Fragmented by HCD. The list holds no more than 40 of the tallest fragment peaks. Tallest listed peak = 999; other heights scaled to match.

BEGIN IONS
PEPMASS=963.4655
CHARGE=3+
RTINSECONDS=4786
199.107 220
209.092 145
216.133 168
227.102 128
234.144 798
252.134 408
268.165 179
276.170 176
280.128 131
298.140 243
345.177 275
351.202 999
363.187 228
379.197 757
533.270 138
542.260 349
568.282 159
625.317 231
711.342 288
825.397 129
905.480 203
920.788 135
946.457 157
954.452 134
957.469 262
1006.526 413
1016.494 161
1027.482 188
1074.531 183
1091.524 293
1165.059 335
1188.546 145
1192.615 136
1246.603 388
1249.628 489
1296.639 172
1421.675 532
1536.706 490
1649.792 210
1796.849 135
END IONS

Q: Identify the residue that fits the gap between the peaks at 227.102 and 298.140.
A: A gap of 71.038 fits alanine (A), residue mass 71.037.

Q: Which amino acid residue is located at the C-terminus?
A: That is lysine (K).

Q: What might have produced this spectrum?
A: EPAVYFKEQFLDGDGWTSRWIESK
Est. probability: 99%

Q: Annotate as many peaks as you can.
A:
234.144,y(2)
363.187,y(3)
905.480,y(7)
1006.526,y(8)
1192.615,y(9)
1249.628,y(10)
625.317,y(10)++
1421.675,y(12)
711.342,y(12)++
1536.706,y(13)
1649.792,y(14)
825.397,y(14)++
1796.849,y(15)
1027.482,y(17)++
1091.524,y(18)++
1165.059,y(19)++
1246.603,y(20)++
227.102,b(2)
298.140,b(3)
216.133,y(2)-H2O
345.177,y(3)-H2O
954.452,y(16)-NH3++
209.092,b(2)-H2O
280.128,b(3)-H2O
379.197,b(4)-H2O
542.260,b(5)-H2O
946.457,b(8)-H2O
1074.531,b(9)-H2O
199.107,a(2)
957.469,precursor-H2O+++
268.165,PAV internal
276.170,FK internal
533.270,FKEQ internal

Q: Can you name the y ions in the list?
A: y2, y3, y7, y8, y9, y10, y12, y13, y14, y15, y17, y18, y19 and y20.